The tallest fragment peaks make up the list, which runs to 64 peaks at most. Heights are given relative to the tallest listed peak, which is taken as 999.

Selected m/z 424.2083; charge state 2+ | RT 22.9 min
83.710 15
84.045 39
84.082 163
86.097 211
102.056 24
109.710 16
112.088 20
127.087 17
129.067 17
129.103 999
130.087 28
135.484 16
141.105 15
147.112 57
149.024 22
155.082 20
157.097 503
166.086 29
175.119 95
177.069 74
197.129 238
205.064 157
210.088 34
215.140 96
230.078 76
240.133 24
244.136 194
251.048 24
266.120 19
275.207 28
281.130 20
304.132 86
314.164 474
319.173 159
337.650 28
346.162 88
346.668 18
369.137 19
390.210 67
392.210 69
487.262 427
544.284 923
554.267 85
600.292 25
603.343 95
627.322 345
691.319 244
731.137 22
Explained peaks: 175.119 y1; 319.173 y3; 390.210 y4; 487.262 y5; 244.136 y5(2+); 544.284 y6; 691.319 y7; 346.162 y7(2+); 157.097 b2; 304.132 b3; 627.322 y7-CH4SO; 314.164 y7-CH4SO(2+); 337.650 y7-NH3(2+); 240.133 b3-CH4SO; 129.103 a2; 392.210 precursor-CH4SO(2+); 127.087 internal-GP-CO; 129.067 internal-AG; 155.082 internal-GP; 177.069 internal-M[Oxidation]G-CO; 205.064 internal-M[Oxidation]G; 112.088 immonium R-NH3
First choice: GVM[Oxidation]GPAGSR (very high)
Mods: oxidation on M3; Formula: C33H58N12O12S; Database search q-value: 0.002; Measured neutral mass: 846.402 Da; Cleavage: one end was not made by the enzyme; Residues the ladder does not order: G1-V2, G7-S8

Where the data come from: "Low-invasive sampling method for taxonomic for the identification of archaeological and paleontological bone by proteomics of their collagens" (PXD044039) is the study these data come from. Tape-disc sampling of bone, urea extraction, 10 kDa filter eFASP tryptic digestion (or gelatinization and in-solution trypsin digestion for other sampling methods), C18 desalting; LC-MS/MS on Q Exactive Plus and MALDI FTICR MS. Experimental condition: material: bone. For digestion, trypsin was used. Mass spectrometer used: Q Exactive Plus.